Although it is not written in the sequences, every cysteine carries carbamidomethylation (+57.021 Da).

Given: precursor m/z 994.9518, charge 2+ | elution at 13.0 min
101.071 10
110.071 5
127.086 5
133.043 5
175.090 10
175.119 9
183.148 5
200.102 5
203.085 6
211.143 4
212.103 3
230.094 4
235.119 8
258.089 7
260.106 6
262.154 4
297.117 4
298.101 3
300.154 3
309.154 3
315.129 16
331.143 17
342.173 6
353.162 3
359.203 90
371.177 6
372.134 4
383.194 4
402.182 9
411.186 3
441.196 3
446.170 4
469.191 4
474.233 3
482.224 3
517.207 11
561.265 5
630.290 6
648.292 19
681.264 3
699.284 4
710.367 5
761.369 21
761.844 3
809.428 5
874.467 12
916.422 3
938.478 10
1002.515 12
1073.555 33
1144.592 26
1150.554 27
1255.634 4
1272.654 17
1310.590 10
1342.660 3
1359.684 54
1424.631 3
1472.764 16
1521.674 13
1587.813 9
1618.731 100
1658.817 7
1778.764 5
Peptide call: LPCPPNCPDEVYQLMR
Estimated confidence: confident, 99%
Modified residues: only the fixed ones
Molecular formula: C85H133N23O26S3
Theoretical neutral mass: 1987.8954 Da
Precursor mass error: -3.2 ppm
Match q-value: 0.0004
Precursor neutral mass: 1987.889 Da
Assignments: y1 175.12 | y5 710.37 | y6 809.43 | y7 938.48 | y9 1150.55 | y10 1310.59 | y11 1424.63 | y12 1521.67 | y13 1618.73 | y14 1778.76 | b2 211.14 | b3 371.18 | b3-H2O 353.16 | a2 183.15 | internal PPN 309.15 | internal PNC 372.13 | internal PDEV 441.20 | internal PPNCPD 681.26 | immonium Q 101.07 | immonium C(cam) 133.04

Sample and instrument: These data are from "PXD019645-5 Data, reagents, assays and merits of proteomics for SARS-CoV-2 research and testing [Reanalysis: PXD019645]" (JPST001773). Proteolytic enzyme: trypsin. Instrument | Orbitrap Fusion Lumos.